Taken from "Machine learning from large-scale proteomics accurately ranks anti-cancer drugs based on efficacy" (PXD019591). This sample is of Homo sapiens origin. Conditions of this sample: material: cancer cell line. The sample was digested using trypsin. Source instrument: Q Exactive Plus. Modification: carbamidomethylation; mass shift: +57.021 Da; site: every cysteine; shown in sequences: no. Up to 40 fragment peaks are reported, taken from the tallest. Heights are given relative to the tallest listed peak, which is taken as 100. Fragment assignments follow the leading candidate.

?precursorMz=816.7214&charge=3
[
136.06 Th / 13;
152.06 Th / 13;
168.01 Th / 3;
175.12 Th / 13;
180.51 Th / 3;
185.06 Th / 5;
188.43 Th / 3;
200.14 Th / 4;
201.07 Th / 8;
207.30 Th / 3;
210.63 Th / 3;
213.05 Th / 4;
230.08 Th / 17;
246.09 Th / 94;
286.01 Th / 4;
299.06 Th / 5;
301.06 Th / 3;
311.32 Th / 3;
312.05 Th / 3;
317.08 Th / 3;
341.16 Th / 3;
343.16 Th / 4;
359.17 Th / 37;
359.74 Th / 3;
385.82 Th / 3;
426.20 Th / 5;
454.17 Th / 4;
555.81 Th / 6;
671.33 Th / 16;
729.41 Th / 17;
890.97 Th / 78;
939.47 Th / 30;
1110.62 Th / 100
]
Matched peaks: y1 +R at 175.12, y10 at 1110.62, y10 2+ at 555.81, y13 2+ +PLH at 729.41, b2 +MN at 246.09, b3 +I at 359.17
Peptide candidates:
1. MNILGS(ph)QS(ph)PLHPSTLSTVIHR (0.90)
Monoisotopic mass: 2447.1433 Da | Backbone bonds with an ion: 5 of 20 | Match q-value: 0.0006 | From protein: Growth factor receptor-bound protein 10 (GRB10, Q13322) | Position in protein: 469-489 | Taxon: Homo sapiens